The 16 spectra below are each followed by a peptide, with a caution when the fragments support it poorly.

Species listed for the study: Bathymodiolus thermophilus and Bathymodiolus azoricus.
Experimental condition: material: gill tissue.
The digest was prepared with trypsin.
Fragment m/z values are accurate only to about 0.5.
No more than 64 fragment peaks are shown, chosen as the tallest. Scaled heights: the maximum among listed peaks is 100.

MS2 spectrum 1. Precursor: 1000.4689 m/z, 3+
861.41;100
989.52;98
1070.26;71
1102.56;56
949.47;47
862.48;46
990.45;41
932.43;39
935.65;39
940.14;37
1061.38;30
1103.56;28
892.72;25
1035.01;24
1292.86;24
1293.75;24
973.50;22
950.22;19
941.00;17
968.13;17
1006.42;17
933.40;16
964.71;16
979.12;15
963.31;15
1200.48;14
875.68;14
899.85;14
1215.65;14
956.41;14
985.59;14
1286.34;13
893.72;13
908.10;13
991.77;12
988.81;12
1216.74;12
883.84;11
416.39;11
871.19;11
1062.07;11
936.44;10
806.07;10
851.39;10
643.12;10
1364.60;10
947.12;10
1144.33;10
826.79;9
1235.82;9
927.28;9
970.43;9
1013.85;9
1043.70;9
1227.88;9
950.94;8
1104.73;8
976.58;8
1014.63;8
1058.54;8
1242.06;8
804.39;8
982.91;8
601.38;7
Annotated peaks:
* 861.41 = y8
* 989.52 = y10
* 1070.26 = b23^2
* 1102.56 = y11
* 949.47 = b20^2
* 862.48 = y8 M+1
* 990.45 = y10 M+1
* 932.43 = y9
* 1103.56 = y11 M+1
* 1292.86 = b27^2
* 1006.42 = b21^2
* 933.40 = y9 M+1
* 1200.48 = b25^2
* 1215.65 = y12
* 956.41 = a11
* 1216.74 = y12 M+1
* 416.39 = y4
* 1144.33 = y23^2
* 1235.82 = b26^2
* 950.94 = y19^2
* 601.38 = y6
Leading candidate: SGHSVSSAGDVN[Deamidated]GDGLDDLIIGAPYANPDGK (prob. 55%); else something else (prob. 45%)

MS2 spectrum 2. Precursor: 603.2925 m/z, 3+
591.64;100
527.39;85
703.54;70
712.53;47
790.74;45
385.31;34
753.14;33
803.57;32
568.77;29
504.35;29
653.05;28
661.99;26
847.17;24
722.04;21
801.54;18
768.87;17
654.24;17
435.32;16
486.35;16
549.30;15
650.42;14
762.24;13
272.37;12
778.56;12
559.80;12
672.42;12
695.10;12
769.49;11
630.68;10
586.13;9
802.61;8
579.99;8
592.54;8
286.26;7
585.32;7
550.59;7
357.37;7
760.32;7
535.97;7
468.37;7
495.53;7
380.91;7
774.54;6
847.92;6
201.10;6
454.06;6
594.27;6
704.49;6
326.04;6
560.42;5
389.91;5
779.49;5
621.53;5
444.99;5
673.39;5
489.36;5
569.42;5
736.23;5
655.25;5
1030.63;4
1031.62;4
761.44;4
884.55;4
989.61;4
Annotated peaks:
* 703.54 = y11-H2O^2
* 712.53 = y11^2
* 385.31 = b4
* 753.14 = y12-H2O^2
* 568.77 = y9^2
* 504.35 = y8^2
* 653.05 = y10-H2O^2
* 661.99 = y10^2
* 847.17 = y14^2
* 801.54 = b7
* 768.87 = b13^2
* 435.32 = y3
* 486.35 = b5
* 549.30 = y4
* 650.42 = y5
* 762.24 = y12^2
* 272.37 = y2
* 778.56 = y6
* 672.42 = b6
* 630.68 = b11^2
* 802.61 = b7 M+1
* 579.99 = b10^2
* 286.26 = b3
* 468.37 = b5-H2O
* 454.06 = y7^2
* 389.91 = y6^2
* 779.49 = y6 M+1
* 621.53 = b11-H2O^2
* 673.39 = b6 M+1
* 1030.63 = b9
* 884.55 = b8-H2O
* 989.61 = y8-H2O
Leading candidate: N[Deamidated]GLVTWETQQTNYPR (prob. 95%)
Mods: deamidation on N1

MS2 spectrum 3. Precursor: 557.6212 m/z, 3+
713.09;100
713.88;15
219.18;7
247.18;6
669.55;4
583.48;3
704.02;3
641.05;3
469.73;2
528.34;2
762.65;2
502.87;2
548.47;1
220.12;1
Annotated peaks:
* 713.09 = y15^2
* 219.18 = a2
* 247.18 = b2
* 669.55 = y14^2
* 583.48 = y12^2
* 704.02 = y15-H2O^2
* 641.05 = y13^2
Leading candidate: FVSGN[Deamidated]GGAQHIVGDALK (prob. 85%); else something else (prob. 15%)
Mods: deamidation on N5

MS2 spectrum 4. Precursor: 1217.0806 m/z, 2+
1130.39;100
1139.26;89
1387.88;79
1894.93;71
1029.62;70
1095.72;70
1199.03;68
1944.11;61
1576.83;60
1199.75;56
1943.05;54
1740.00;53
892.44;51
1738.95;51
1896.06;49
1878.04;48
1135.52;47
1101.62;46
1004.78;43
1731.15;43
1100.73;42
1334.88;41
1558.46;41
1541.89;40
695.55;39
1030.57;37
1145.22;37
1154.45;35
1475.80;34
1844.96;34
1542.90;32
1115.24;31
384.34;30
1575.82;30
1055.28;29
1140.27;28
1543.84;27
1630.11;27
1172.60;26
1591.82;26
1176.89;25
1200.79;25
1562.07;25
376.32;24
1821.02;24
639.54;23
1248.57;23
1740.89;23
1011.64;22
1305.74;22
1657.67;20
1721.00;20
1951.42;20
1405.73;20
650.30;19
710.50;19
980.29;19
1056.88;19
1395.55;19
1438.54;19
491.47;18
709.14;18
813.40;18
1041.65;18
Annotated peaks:
* 1139.26 = y23^2
* 1387.88 = y14
* 1894.93 = y19
* 1029.62 = y10
* 1740.00 = y17 M+1
* 892.44 = y9
* 1738.95 = y17
* 1896.06 = y19 M+1
* 1004.78 = y20^2
* 1100.73 = y11
* 1541.89 = b16
* 695.55 = b8
* 1030.57 = y10 M+1
* 1844.96 = b19
* 1542.90 = b16 M+1
* 1575.82 = y16
* 1055.28 = y21^2
* 376.32 = y4
* 1821.02 = y18-NH3
* 1011.64 = y10-H2O
* 1305.74 = a14
Leading candidate: VGPATLGVYTSGDDAHSTN[Deamidated]VNASAK (prob. 50%); else VGPATLGVYTSGDDAHSTNVN[Deamidated]ASAK (prob. 45%)
The fragments leave the site open.

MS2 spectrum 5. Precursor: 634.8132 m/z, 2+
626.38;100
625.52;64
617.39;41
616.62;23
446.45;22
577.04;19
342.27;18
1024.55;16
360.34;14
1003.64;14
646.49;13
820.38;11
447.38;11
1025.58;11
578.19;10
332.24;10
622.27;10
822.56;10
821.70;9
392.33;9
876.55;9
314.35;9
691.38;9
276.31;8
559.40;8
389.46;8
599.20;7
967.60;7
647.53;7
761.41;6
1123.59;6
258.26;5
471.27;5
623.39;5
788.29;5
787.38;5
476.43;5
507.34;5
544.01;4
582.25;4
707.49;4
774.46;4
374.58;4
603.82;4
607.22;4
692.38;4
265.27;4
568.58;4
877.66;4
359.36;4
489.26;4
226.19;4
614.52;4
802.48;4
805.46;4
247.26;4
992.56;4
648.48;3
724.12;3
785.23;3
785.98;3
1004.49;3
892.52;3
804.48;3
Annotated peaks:
* 625.52 = p-H2O^2
* 577.04 = y11^2 or b5
* 1024.55 = y10
* 820.38 = y8
* 1025.58 = y10 M+1
* 392.33 = y4
* 876.55 = b8
* 691.38 = y7
* 559.40 = b5-H2O
* 967.60 = y9
* 761.41 = b7
* 507.34 = y5
* 692.38 = y7 M+1
* 877.66 = b8 M+1
* 489.26 = y5-H2O
* 226.19 = b2-H2O
* 802.48 = y8-H2O
Leading candidate: DKGFELADASSK picked at isotope +1 (prob. 99%)
Mods: none

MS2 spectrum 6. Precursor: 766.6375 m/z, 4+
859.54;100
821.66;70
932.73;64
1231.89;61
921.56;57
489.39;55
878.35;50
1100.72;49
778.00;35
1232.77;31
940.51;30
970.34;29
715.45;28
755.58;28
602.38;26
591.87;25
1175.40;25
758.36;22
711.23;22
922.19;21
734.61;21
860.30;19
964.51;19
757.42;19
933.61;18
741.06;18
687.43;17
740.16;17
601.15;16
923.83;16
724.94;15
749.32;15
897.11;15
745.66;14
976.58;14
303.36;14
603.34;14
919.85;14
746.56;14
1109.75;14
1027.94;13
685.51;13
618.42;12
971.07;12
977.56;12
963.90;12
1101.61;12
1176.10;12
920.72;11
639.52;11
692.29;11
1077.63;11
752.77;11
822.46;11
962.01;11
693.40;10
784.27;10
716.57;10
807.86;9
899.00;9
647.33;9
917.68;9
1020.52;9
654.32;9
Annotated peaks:
* 859.54 = b25^3 or a8
* 821.66 = b24^3
* 932.73 = b18^2
* 1231.89 = b24^2
* 921.56 = b27^3
* 489.39 = y5
* 878.35 = b26^3
* 1100.72 = b22-H2O^2
* 778.00 = y16-H2O^2 or b23-H2O^3
* 715.45 = y7
* 602.38 = y6
* 1175.40 = b23^2
* 601.15 = y12^2
* 897.11 = b17^2
* 303.36 = y3
* 1109.75 = b22^2
* 716.57 = y7 M+1
Leading candidate: IAYN[Deamidated]GHETTGGFKNSTLAPLGSMLIGEGAR (prob. 50%); else IAYNGHETTGGFKN[Deamidated]STLAPLGSMLIGEGAR (prob. 15%); else something else (prob. 35%)
The fragments leave the site open.

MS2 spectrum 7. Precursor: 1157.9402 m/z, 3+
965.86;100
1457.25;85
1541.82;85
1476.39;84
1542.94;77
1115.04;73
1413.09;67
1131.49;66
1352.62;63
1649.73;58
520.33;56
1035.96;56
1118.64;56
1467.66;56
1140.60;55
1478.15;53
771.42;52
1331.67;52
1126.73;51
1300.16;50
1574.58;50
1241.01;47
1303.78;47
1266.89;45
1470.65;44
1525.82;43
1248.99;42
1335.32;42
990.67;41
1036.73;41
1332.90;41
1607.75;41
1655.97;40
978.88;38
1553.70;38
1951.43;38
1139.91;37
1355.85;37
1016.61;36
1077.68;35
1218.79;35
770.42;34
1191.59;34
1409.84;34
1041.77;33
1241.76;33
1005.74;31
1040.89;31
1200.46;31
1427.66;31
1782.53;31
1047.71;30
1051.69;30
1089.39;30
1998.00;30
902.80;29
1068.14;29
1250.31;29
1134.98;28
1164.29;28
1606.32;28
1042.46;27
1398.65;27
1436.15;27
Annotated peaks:
* 965.86 = b18^2
* 1541.82 = y13
* 1476.39 = b27^2
* 1542.94 = y13 M+1
* 520.33 = y4
* 1478.15 = y26^2
* 1331.67 = y11
* 1241.01 = b23^2
* 1248.99 = y22^2
* 990.67 = y8
* 1218.79 = y10
* 1191.59 = b22^2
* 1200.46 = y21^2
* 1089.39 = y9
* 1606.32 = b29^2
Leading candidate: LTTSIETTKPENVNSSNLPIIEVNNNQPYLK picked at isotope +1 (prob. 90%)
Mods: none

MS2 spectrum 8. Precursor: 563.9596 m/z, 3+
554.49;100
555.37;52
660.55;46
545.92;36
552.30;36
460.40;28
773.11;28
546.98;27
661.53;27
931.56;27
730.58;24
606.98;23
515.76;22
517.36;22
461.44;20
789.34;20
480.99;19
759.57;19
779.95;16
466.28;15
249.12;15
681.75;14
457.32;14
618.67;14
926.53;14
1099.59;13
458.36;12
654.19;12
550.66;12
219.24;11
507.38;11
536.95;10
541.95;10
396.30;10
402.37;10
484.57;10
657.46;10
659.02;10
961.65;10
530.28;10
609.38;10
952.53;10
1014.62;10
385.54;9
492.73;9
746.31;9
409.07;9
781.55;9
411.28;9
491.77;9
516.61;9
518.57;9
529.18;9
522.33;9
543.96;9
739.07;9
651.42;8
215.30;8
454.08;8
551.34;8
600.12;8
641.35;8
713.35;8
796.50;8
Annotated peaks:
* 660.55 = y6
* 460.40 = y4
* 931.56 = b9
* 606.98 = b12-H2O^2
* 789.34 = y15^2
* 480.99 = y9^2
* 759.57 = y7
* 466.28 = b9^2
* 681.75 = y13^2
* 457.32 = b4
* 1099.59 = b11-H2O
* 1014.62 = y10-NH3
* 651.42 = b13^2
* 215.30 = b2
* 641.35 = b6-H2O
* 713.35 = b7-NH3
Leading candidate: ITNQSN[Deamidated]ASNVSIAEIK (prob. 45%); else ITNQSNASDVSIAEIK (prob. 35%); else ITN[Deamidated]QSNASNVSIAEIK (prob. 15%); else ITNQ[Deamidated]SNASNVSIAEIK (prob. 5%)

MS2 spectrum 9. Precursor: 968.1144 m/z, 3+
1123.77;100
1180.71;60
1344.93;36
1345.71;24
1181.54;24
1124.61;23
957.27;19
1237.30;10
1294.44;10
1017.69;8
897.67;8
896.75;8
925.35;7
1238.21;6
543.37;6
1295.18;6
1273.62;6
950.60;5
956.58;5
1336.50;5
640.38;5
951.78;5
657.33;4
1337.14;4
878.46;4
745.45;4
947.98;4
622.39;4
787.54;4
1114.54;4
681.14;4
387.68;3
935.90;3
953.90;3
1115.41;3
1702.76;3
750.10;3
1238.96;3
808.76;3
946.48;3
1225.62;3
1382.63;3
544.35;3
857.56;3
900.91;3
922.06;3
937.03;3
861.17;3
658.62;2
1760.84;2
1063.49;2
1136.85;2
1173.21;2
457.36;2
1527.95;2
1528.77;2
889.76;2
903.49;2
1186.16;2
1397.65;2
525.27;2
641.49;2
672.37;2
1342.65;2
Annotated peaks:
* 1123.77 = y21^2
* 1180.71 = y22^2
* 1344.93 = y25^2
* 1237.30 = y23^2
* 1294.44 = y24^2
* 1017.69 = y19^2
* 543.37 = b5
* 657.33 = b6
* 878.46 = b16^2
* 745.45 = y7
* 946.48 = y9
* 922.06 = b17^2
* 457.36 = y4
* 525.27 = b5-H2O
Leading candidate: TITNLNPDIEEDTSPN[Deamidated]SNSNSNSGKPR (prob. 60%); else TITNLNPDIEEDTSPNSN[Deamidated]SNSNSGKPR (prob. 15%); else something else (prob. 25%)
The fragments leave the site open.

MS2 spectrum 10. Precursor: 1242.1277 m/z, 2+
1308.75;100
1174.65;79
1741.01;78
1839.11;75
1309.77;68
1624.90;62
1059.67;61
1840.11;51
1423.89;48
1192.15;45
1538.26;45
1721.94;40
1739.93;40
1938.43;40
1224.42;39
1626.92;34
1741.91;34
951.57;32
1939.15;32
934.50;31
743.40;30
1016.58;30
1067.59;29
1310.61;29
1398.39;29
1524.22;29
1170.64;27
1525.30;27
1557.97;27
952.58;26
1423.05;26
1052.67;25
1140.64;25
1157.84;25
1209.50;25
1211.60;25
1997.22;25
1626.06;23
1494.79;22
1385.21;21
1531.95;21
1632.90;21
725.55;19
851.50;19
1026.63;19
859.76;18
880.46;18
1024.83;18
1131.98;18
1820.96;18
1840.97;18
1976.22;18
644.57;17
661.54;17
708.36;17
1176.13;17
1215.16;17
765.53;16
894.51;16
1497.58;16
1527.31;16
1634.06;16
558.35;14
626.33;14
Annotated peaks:
* 1308.75 = y12
* 1174.65 = b11
* 1839.11 = y17
* 1309.77 = y12 M+1
* 1624.90 = y15
* 1840.11 = y17 M+1
* 1739.93 = y16
* 951.57 = y9
* 934.50 = y9-NH3
* 743.40 = b7
* 1067.59 = y20^2
* 1211.60 = y11
* 1626.06 = y15 M+1
* 1531.95 = b14
* 1632.90 = b15
* 725.55 = b7-H2O
* 1820.96 = b17
* 1634.06 = b15 M+1
* 626.33 = b6-H2O
Leading candidate: NM[Oxidation]SPVVVDTTNPLFTSTTTVDVK picked at isotope +1 (prob. 99%)
Mods: oxidation on M2

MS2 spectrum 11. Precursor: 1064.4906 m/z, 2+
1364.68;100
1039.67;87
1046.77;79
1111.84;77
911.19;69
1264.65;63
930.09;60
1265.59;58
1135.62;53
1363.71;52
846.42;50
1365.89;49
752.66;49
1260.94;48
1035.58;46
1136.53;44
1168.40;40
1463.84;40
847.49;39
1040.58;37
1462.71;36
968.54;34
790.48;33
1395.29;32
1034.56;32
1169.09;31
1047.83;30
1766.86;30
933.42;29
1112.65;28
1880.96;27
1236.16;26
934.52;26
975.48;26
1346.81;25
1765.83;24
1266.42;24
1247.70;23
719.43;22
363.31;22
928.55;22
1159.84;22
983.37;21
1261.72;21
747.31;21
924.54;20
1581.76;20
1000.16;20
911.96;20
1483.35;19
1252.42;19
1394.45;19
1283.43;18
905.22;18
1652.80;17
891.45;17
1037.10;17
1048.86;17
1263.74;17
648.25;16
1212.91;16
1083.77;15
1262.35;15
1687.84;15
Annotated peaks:
* 1364.68 = y13
* 846.42 = b8-NH3
* 1035.58 = y10
* 1463.84 = y14
* 847.49 = y8
* 790.48 = y7
* 1766.86 = b17 M+1
* 1880.96 = b18
* 934.52 = y9
* 975.48 = b9-NH3
* 1765.83 = b17
* 1247.70 = y12-H2O
* 363.31 = y3
* 747.31 = b7-NH3
* 1581.76 = b15
* 1652.80 = b16
* 648.25 = b6-NH3
Leading candidate: DSANNYVVETTSGN[Deamidated]QAIDTK (prob. 55%); else DSANNYVVETTSGNQ[Deamidated]AIDTK (prob. 30%); else DSAN[Deamidated]NYVVETTSGNQAIDTK (prob. 5%); else DSANN[Deamidated]YVVETTSGNQAIDTK (prob. 5%)
The fragments leave the site open.

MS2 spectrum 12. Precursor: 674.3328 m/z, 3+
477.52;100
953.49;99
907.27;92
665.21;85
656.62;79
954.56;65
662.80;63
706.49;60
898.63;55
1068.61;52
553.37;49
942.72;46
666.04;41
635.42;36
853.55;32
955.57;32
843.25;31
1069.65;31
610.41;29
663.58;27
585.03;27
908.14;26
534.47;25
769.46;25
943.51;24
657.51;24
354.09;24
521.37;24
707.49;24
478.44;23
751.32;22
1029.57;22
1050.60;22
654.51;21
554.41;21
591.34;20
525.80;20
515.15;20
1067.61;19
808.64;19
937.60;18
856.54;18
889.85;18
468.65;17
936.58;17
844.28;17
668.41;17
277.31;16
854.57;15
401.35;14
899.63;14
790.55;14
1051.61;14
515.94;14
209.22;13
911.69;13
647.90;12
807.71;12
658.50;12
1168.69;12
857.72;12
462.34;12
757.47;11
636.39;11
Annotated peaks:
* 477.52 = y8^2 or b9^2
* 953.49 = y8
* 907.27 = y16^2
* 706.49 = b7
* 1068.61 = b10
* 553.37 = y4
* 942.72 = y17^2
* 635.42 = b6
* 853.55 = b8
* 843.25 = y15^2
* 1069.65 = b10 M+1
* 585.03 = y10^2
* 534.47 = y9^2
* 769.46 = y6
* 521.37 = b5
* 707.49 = b7 M+1
* 1050.60 = b10-H2O or y9-NH3
* 554.41 = y4 M+1
* 1067.61 = y9
* 856.54 = y7
* 936.58 = b9-H2O or y8-NH3
* 668.41 = y5
* 277.31 = y4^2
* 854.57 = b8 M+1
* 209.22 = b2
* 807.71 = y14^2
* 1168.69 = y10
* 857.72 = y7 M+1
* 636.39 = b6 M+1
Leading candidate: HAQALNAFTNPSTN[Deamidated]SYKR (prob. 98%)
Mods: deamidation on N14

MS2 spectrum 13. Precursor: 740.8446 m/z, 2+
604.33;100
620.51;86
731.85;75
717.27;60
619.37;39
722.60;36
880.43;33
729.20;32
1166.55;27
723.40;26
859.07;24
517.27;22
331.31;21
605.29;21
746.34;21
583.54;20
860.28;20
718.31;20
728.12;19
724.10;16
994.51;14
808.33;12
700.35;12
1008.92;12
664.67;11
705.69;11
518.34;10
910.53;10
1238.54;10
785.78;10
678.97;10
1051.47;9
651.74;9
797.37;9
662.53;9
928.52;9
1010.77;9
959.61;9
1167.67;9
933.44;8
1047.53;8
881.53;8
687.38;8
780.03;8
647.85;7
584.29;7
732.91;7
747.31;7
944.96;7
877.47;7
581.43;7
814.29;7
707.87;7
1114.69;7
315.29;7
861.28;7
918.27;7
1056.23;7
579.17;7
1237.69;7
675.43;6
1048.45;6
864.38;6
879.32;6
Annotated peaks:
* 604.33 = y5
* 731.85 = p-H2O^2
* 717.27 = y6
* 619.37 = y11^2
* 880.43 = y7
* 1166.55 = y10
* 517.27 = y4
* 331.31 = y3
* 605.29 = y5 M+1
* 746.34 = b7-H2O
* 718.31 = y6 M+1
* 994.51 = y8
* 700.35 = y6-NH3
* 518.34 = y4 M+1
* 1051.47 = y9
* 1167.67 = y10 M+1
* 881.53 = y7 M+1
* 877.47 = b8
* 315.29 = b3
* 1237.69 = y11
Leading candidate: ENAN[Deamidated]GNYLSWGVR (prob. 85%); else ENAN[Deamidated]GNYISWGVR (prob. 15%)
Mass alone cannot separate the I and L versions.
Mods: deamidation on N4

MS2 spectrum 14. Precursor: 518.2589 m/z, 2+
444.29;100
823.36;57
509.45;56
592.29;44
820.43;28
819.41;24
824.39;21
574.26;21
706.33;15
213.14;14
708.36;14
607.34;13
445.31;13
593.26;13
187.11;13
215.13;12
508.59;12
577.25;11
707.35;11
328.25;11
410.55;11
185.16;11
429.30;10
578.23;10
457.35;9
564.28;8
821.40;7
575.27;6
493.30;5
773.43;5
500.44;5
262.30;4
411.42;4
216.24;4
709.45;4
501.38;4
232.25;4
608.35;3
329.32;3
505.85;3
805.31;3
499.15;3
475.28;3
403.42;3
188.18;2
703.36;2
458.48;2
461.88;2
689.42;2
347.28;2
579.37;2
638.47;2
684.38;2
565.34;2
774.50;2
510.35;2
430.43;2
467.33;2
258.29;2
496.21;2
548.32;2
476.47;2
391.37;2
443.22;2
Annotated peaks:
* 444.29 = y4
* 823.36 = y7
* 509.45 = p-H2O^2
* 592.29 = b5
* 824.39 = y7 M+1
* 574.26 = b5-H2O
* 213.14 = b2
* 708.36 = y6
* 607.34 = y5
* 445.31 = y4 M+1
* 593.26 = b5 M+1
* 215.13 = y2-NH3
* 328.25 = b3
* 185.16 = a2
* 429.30 = b4
* 575.27 = b5-H2O M+1
* 709.45 = y6 M+1
* 232.25 = y2
* 608.35 = y5 M+1
* 805.31 = y7-H2O
* 461.88 = y8^2
* 689.42 = b6
* 347.28 = y3
* 430.43 = b4 M+1
Leading candidate: LVDTYPN[Deamidated]GR (prob. 95%)
Mods: deamidation on N7

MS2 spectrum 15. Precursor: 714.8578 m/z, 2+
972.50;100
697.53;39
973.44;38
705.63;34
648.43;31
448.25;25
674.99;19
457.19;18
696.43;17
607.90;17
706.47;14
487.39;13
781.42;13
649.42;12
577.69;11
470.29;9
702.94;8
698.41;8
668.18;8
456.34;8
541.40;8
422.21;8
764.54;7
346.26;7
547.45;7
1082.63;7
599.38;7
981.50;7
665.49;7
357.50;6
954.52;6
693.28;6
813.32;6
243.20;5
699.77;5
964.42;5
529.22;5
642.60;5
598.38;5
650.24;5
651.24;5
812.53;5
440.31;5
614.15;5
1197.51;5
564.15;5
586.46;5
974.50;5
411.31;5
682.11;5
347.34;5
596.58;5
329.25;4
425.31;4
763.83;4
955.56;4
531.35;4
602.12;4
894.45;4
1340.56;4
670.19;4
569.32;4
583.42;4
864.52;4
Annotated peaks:
* 972.50 = y9
* 973.44 = y9 M+1
* 705.63 = p-H2O^2
* 648.43 = y6
* 448.25 = y4
* 457.19 = b4
* 607.90 = y11^2
* 781.42 = b7
* 649.42 = y6 M+1
* 668.18 = b6
* 547.45 = y5
* 981.50 = b9
* 665.49 = y12^2
* 954.52 = y9-H2O
* 964.42 = b9-NH3
* 529.22 = y5-H2O
* 651.24 = b6-NH3
* 440.31 = b4-NH3
* 1197.51 = b11
* 864.52 = b8-H2O
Leading candidate: VDNQPNITVTN[Deamidated]GR (prob. 95%)
Mods: deamidation on N11

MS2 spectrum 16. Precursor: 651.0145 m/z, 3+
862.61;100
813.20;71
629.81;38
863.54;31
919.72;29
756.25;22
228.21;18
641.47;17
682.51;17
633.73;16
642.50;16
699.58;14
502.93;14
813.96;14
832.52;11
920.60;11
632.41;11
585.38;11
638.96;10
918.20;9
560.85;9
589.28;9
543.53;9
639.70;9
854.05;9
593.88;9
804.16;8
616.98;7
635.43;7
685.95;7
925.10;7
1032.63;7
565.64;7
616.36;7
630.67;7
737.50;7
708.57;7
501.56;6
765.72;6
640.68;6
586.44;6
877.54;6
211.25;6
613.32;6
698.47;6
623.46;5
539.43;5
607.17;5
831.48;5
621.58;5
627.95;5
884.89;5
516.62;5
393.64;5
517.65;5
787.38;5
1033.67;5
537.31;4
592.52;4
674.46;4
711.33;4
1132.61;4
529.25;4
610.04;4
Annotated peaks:
* 862.61 = y15^2
* 813.20 = y14^2
* 756.25 = y13^2
* 228.21 = b2
* 641.47 = a6
* 682.51 = b12^2
* 699.58 = y6-H2O
* 832.52 = y7
* 585.38 = y10^2
* 804.16 = y14-H2O^2
* 501.56 = y4
* 211.25 = b2-NH3
* 698.47 = y12^2
* 539.43 = b5-NH3
Leading candidate: LNVNDLLHISN[Deamidated]ESNVLR (prob. 20%); else LNVNDLLHISNESN[Deamidated]VLR (prob. 10%); else LNVN[Deamidated]DLLHISNESNVLR (prob. 10%); else something else (prob. 60%)
The fragments leave the site open.